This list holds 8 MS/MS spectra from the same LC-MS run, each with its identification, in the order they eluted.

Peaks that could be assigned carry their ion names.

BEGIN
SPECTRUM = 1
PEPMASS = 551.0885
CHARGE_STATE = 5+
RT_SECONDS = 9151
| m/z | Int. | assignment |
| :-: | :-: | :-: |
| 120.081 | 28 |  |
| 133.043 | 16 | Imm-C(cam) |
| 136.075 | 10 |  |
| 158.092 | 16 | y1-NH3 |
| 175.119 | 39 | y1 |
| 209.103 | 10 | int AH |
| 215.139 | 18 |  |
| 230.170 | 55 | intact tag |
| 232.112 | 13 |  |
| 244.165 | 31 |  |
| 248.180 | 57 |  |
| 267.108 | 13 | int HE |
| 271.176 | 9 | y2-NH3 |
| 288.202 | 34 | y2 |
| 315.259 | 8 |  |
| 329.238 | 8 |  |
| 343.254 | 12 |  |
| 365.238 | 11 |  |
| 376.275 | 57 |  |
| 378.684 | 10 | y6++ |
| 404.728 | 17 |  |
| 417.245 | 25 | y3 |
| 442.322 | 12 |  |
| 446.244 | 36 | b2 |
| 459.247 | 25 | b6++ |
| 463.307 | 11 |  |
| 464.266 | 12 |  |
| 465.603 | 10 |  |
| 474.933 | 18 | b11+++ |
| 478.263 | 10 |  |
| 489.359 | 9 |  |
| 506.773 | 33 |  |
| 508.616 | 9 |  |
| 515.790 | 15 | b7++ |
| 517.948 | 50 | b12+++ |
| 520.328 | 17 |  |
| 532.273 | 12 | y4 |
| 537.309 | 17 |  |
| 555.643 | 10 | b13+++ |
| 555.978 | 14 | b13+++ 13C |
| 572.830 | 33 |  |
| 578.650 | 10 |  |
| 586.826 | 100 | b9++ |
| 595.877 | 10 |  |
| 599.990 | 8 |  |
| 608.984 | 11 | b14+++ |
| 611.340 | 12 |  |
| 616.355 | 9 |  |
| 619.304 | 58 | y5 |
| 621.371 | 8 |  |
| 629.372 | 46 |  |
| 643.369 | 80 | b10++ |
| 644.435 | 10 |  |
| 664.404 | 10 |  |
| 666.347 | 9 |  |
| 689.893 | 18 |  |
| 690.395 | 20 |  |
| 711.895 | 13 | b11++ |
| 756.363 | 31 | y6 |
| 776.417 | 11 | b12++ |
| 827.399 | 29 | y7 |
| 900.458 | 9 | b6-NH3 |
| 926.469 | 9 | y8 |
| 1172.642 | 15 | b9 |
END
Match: [TMT6plex]-TDLSRDLAALHEIC[Carbamidomethyl]VAHSDELR via the M+1 peak (prob. 0.99)
Species: Homo sapiens

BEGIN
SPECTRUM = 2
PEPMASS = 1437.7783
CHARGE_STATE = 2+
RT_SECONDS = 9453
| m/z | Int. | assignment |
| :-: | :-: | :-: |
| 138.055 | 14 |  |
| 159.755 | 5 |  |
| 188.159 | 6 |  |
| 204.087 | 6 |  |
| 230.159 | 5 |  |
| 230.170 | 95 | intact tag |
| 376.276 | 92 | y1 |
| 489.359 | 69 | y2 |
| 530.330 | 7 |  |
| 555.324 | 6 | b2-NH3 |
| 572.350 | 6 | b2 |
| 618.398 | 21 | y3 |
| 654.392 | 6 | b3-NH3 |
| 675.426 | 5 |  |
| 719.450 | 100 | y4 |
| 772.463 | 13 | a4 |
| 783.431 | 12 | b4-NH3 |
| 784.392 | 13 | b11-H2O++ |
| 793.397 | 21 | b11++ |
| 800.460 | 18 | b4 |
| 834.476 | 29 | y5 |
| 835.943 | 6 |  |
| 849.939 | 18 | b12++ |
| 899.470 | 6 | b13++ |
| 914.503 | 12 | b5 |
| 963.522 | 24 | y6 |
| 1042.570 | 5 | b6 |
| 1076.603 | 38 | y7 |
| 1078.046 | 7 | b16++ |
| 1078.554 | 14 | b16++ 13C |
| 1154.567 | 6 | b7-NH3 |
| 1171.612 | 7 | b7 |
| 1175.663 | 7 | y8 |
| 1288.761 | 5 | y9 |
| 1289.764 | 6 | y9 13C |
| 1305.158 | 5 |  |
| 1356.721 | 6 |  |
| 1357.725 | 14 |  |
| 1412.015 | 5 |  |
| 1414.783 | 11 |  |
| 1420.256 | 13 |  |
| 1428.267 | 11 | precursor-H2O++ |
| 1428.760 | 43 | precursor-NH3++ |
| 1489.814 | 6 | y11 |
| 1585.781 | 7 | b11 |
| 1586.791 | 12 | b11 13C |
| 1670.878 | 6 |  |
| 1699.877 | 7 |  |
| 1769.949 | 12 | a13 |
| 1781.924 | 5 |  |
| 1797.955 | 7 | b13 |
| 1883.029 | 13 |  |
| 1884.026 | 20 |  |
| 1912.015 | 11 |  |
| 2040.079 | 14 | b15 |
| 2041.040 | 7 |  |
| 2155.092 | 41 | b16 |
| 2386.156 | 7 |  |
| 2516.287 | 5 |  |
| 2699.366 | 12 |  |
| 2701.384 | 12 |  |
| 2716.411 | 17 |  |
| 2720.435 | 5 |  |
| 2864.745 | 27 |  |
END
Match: [TMT6plex]-WRVENQENVSNLVIEDTELK[TMT6plex] via the M+1 peak (prob. 0.99)
Species: Homo sapiens

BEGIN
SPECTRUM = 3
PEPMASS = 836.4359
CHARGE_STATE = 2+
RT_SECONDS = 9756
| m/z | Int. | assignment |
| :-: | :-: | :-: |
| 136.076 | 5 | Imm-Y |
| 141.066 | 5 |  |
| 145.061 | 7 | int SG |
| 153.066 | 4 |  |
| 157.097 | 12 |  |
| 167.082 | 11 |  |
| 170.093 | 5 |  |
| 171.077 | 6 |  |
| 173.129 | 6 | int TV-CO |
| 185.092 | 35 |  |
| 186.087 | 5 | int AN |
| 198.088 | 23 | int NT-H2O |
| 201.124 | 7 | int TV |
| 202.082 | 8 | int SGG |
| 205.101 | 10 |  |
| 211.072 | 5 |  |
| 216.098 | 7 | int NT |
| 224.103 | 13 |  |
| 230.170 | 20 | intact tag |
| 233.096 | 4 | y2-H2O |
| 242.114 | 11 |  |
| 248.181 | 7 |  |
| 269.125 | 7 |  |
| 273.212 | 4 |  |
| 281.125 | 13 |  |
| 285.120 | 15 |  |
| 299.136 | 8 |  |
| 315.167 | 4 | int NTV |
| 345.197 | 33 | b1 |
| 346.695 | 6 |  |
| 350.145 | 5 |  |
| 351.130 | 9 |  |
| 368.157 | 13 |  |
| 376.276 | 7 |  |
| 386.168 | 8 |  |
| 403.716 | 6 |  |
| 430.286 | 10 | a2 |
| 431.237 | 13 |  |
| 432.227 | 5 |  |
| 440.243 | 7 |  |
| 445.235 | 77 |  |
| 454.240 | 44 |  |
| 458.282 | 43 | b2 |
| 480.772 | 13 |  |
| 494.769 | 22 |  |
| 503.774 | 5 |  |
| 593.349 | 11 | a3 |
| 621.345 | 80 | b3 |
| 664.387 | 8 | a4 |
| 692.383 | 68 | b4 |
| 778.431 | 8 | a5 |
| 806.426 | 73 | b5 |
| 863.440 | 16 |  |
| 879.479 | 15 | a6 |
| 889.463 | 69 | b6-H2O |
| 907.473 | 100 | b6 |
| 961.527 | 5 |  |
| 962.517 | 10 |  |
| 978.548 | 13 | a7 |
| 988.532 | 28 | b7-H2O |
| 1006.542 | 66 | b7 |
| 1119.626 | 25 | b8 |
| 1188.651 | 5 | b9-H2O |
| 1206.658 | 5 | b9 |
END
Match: [TMT6plex]-DLYANTVLSGGTTM (prob. 0.90)
Error: +11.0 ppm | Peptide ends: one end was not made by the enzyme

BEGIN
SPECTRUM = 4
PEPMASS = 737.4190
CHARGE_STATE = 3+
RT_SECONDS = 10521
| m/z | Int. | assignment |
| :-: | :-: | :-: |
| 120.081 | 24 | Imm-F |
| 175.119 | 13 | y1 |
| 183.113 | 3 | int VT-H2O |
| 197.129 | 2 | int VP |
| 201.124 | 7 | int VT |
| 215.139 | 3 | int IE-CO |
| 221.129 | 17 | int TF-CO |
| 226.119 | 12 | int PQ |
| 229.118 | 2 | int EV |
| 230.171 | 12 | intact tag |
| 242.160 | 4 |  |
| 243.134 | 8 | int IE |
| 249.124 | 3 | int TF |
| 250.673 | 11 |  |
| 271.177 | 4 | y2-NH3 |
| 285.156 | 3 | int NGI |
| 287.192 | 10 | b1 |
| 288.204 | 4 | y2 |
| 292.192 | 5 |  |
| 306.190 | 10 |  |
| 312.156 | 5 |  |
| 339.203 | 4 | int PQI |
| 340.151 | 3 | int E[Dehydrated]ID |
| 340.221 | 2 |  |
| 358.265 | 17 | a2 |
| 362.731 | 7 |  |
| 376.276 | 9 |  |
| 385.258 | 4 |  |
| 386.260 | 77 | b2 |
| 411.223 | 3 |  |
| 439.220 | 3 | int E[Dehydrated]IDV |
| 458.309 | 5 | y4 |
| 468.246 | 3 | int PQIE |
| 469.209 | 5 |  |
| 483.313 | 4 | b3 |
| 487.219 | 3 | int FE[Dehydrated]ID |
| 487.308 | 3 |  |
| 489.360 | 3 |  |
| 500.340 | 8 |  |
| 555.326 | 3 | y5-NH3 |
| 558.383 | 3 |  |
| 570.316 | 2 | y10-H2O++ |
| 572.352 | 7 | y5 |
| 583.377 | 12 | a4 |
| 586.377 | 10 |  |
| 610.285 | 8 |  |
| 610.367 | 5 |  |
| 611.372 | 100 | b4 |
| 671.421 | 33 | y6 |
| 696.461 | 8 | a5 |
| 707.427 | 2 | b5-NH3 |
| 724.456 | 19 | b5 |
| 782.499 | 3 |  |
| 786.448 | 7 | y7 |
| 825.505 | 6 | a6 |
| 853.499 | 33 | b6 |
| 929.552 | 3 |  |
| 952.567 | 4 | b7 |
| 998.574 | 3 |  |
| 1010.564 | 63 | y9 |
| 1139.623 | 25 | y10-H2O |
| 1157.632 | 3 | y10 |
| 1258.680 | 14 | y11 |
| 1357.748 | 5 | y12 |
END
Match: [TMT6plex]-GVPQIEVTFE[Dehydrated]IDVNGILR (prob. 0.85)
Error: +1.9 ppm | Species: Homo sapiens

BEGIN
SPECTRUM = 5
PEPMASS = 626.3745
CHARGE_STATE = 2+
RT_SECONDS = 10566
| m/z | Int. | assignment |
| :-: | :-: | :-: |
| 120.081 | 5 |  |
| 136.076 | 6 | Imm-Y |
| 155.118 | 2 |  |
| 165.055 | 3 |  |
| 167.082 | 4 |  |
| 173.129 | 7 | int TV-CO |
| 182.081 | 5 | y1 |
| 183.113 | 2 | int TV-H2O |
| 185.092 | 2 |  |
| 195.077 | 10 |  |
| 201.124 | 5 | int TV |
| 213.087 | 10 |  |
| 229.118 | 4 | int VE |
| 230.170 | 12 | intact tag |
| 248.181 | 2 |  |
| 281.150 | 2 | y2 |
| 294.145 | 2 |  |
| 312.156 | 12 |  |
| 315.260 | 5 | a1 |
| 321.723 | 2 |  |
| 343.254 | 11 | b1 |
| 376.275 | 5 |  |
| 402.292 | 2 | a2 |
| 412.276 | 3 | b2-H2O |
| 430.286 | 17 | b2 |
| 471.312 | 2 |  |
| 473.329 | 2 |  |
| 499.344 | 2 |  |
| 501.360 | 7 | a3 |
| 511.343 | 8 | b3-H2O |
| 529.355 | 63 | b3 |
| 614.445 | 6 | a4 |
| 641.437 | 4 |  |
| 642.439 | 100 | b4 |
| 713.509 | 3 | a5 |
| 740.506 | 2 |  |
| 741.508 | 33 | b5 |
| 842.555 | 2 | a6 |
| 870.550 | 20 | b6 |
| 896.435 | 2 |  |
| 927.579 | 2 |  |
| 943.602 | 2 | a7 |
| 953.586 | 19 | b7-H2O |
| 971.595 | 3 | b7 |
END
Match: [TMT6plex]-ISVIVETVY (prob. 0.99)
Error: +1.6 ppm | Species: Homo sapiens | Peptide ends: one end was not made by the enzyme

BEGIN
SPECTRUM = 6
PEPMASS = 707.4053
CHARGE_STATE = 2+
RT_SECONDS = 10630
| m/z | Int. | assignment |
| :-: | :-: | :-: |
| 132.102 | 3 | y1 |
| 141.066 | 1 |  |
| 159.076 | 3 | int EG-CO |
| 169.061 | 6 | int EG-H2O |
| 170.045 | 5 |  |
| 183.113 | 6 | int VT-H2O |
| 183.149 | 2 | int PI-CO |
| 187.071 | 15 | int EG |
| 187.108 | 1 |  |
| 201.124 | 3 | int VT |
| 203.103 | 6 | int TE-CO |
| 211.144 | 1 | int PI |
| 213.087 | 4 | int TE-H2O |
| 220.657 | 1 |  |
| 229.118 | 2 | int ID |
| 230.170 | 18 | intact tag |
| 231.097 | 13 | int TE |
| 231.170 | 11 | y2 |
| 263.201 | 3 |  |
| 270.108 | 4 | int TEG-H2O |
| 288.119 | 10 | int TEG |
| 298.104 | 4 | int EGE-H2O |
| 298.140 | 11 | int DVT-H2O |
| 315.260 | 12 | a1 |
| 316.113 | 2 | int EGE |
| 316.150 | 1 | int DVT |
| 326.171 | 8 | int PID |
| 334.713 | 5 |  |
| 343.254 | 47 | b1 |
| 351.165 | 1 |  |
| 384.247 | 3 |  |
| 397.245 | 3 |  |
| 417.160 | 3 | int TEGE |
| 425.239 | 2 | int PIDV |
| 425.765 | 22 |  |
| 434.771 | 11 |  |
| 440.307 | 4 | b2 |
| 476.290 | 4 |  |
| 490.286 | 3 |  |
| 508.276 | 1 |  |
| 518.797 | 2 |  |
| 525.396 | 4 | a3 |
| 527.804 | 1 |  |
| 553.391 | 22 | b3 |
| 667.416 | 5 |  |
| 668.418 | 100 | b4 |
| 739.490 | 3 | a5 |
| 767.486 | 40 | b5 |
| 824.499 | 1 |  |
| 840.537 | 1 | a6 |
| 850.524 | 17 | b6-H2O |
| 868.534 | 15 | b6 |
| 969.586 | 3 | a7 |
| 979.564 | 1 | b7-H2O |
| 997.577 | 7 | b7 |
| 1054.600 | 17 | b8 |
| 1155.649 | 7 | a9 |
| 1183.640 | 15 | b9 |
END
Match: [TMT6plex]-LPIDVTEGEVI (prob. 0.99)
Error: -0.4 ppm | Species: Homo sapiens | Peptide ends: one end was not made by the enzyme

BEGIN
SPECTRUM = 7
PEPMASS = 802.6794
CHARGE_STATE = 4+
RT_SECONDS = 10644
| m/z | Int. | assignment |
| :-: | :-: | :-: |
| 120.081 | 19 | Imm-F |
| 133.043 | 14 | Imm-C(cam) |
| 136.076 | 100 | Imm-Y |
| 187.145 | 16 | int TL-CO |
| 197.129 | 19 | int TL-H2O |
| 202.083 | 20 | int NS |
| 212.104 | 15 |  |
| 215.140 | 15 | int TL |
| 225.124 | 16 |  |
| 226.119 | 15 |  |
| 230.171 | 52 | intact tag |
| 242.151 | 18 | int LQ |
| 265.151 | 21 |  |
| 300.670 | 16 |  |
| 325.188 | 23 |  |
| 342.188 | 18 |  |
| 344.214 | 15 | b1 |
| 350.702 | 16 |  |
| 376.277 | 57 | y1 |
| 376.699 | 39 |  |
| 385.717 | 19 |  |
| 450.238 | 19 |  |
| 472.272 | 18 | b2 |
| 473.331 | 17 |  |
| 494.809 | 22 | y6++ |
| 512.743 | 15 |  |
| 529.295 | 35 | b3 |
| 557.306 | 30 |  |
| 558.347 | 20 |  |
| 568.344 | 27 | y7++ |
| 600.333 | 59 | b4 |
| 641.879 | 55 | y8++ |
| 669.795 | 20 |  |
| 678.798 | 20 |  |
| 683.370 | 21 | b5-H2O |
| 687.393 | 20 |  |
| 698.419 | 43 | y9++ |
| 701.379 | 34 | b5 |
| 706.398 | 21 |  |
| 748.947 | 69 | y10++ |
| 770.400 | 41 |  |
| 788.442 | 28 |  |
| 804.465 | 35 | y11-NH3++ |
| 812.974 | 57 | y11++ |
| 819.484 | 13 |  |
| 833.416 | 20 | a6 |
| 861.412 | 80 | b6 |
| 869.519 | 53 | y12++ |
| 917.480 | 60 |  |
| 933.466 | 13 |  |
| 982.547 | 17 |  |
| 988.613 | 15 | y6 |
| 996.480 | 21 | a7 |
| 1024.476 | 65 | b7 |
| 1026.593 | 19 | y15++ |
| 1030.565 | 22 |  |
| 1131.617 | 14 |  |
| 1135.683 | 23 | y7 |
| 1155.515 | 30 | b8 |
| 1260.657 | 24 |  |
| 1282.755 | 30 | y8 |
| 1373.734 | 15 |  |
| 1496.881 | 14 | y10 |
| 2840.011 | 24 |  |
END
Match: [TMT6plex]-NQGATC[Carbamidomethyl]YMNSLLQTLFFTNQLRK[TMT6plex] via the M+1 peak (prob. 0.99)
Species: Homo sapiens

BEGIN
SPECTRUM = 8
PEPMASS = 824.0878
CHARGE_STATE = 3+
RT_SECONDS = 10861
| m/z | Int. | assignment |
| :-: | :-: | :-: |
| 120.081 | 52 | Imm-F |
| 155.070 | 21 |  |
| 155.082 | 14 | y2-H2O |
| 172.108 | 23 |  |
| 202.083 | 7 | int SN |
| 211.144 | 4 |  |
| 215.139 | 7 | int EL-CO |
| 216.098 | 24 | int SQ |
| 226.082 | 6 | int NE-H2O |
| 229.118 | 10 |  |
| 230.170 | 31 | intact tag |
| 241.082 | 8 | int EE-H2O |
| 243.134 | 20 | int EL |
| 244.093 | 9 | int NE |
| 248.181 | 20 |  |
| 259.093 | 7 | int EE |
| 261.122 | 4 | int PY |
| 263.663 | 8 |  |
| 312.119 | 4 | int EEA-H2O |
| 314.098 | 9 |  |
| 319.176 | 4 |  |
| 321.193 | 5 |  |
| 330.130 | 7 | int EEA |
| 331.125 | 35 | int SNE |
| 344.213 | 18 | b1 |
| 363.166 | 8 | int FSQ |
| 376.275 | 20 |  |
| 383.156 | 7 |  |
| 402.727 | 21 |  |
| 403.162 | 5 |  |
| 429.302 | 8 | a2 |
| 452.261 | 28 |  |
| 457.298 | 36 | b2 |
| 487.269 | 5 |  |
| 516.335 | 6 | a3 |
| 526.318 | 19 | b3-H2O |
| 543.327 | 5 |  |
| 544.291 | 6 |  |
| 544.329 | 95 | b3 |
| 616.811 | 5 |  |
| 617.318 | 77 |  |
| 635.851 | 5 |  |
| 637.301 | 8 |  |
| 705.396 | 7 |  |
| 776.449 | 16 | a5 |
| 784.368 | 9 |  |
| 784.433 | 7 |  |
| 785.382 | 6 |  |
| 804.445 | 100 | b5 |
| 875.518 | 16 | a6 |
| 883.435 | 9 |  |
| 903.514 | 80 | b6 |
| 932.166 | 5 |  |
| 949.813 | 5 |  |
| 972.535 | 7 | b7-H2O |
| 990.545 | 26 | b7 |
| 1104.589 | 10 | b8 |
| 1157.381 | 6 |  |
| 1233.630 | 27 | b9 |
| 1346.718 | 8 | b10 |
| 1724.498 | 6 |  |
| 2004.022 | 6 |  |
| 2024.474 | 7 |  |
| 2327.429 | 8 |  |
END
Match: [TMT6plex]-NLSPYVSNELLEEAFSQFGP (prob. 0.90)
Error: +6.0 ppm | Species: Homo sapiens | Peptide ends: one end was not made by the enzyme

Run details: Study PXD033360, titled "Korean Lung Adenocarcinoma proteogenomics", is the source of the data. This sample is of Homo sapiens origin. Protein digestion was performed with trypsin. The instrument was Q Exactive, and the fragmentation method was HCD.